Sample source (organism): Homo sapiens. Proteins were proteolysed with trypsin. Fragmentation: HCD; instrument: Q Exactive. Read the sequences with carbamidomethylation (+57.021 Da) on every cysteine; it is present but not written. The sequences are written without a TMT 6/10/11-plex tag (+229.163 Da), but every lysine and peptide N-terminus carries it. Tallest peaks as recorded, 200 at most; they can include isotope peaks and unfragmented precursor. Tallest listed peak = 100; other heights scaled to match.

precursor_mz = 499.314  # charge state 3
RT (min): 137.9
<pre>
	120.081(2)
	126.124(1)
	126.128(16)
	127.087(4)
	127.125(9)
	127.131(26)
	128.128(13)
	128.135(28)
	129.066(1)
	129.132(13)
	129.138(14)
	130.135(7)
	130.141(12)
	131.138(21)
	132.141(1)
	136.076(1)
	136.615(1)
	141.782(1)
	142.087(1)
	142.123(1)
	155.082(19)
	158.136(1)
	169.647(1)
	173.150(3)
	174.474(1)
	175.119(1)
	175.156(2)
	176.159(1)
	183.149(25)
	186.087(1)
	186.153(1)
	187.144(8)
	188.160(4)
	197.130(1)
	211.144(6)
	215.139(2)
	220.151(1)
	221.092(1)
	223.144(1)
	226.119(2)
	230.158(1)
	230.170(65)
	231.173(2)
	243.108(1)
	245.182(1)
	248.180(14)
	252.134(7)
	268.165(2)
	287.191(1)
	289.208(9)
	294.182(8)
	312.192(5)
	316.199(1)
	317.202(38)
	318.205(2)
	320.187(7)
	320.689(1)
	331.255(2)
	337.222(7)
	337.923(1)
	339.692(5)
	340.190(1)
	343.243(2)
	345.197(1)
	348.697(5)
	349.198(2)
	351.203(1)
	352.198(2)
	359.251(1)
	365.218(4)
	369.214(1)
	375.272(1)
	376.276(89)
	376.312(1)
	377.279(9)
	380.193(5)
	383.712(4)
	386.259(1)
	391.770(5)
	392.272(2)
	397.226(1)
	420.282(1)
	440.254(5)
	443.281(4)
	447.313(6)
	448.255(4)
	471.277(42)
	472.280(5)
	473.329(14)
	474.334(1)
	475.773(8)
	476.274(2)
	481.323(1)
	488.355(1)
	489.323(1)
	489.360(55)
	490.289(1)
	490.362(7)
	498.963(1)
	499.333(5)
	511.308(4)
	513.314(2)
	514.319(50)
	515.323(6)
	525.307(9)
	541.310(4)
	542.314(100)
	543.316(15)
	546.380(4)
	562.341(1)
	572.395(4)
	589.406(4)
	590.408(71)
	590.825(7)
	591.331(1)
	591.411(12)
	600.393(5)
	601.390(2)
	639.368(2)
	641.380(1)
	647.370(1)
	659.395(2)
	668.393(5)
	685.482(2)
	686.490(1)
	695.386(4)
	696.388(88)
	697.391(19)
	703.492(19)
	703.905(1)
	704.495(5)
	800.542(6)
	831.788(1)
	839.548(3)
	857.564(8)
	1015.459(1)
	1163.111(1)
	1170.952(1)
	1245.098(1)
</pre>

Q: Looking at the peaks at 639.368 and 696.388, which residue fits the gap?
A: A residue mass of 57.021, that of glycine (G), matches the observed gap of 57.020.

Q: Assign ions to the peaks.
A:
y1 +K 376.28
y2 +L 489.36
y2^2 245.18
y3 +T 590.41
y4 +L 703.49
y5 +P 800.54
y6 +G 857.56
b1 +S 317.20
b3 +PG 471.28
b4 +A 542.31
b5 +P 639.37
b6 +G 696.39
y1-NH3 359.25
y3-H2O 572.40
y3-NH3^2 287.19
y4-H2O 685.48
y4-H2O^2 343.24
y5-H2O^2 391.77
y6-H2O 839.55
y6-H2O^2 420.28
a1 289.21
a2 386.26
a3 443.28
a4 514.32
a6 668.39
int(PG-CO) 127.09
int(GA) 129.07
int(PG) 155.08
int(PL-CO) 183.15
int(LT-CO) 187.14
int(LT-H2O) 197.13
int(PL) 211.14
int(LT) 215.14
int(PGA) 226.12
int(PGP) 252.13
int(GPL) 268.17
int(PLT-H2O) 294.18
int(PLT) 312.19
int(PGPL) 365.22
int(GPLT) 369.21
int(PGAPG) 380.19
cleaved tag 230.17
tag reporter 126.12
tag reporter 126.13
tag reporter 127.13
tag reporter 127.13
tag reporter 128.13
tag reporter 128.14
tag reporter 129.13
tag reporter 129.14
tag reporter 130.14
tag reporter 130.14
tag reporter 131.14
tag reporter M+1 132.14
cleaved tag M+1 231.17
b1 M+1 318.21
y1 M+1 377.28
y5-H2O^2 M+1 392.27
b3 M+1 472.28
y2 M+1 490.36
a4 M+1 515.32
b4 M+1 543.32
y3 M+1 591.41
y4-H2O M+1 686.49
b6 M+1 697.39
y4 M+1 704.50

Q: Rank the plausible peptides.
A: SPGAPGPLTLK
Est. probability: 99%

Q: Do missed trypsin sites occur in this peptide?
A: It has none.